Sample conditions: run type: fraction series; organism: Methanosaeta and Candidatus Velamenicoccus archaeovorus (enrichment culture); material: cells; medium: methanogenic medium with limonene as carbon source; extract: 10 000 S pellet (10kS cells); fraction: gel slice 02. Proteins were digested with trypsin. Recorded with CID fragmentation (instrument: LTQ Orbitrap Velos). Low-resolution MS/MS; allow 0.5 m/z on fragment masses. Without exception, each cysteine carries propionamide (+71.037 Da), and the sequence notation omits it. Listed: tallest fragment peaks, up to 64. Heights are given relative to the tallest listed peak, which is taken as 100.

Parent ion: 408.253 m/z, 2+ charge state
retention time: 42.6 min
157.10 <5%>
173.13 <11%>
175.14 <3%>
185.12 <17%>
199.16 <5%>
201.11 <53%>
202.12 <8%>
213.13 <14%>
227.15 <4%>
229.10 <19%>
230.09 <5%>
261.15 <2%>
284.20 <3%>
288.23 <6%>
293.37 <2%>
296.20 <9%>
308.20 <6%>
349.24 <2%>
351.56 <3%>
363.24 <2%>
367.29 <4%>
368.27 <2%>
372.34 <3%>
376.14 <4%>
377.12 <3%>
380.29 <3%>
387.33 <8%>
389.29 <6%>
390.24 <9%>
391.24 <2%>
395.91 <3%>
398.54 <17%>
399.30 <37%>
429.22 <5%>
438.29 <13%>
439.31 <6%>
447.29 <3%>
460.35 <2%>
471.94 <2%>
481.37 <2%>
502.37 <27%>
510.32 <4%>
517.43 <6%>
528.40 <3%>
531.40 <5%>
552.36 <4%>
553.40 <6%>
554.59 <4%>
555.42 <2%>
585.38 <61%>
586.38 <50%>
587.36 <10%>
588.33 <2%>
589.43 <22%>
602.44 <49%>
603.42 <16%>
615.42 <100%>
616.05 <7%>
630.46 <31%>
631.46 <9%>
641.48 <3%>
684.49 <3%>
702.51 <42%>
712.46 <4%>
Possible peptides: {"ISLDVIR": "75%", "ISIDVIR": "20%"}
I/L variants: identical fragment masses.
Assigned peaks (top candidate): 173.13 is a2+ | 175.14 is y1+ | 201.11 is b2+ | 288.23 is y2+ | 296.20 is b3-H2O+ | 387.33 is y3+ | 399.30 is prec-H2O++ | 429.22 is b4+ | 502.37 is y4+ | 510.32 is b5-H2O+ | 528.40 is b5+ | 615.42 is y5+ | 641.48 is b6+ | 684.49 is y6-H2O+ | 702.51 is y6+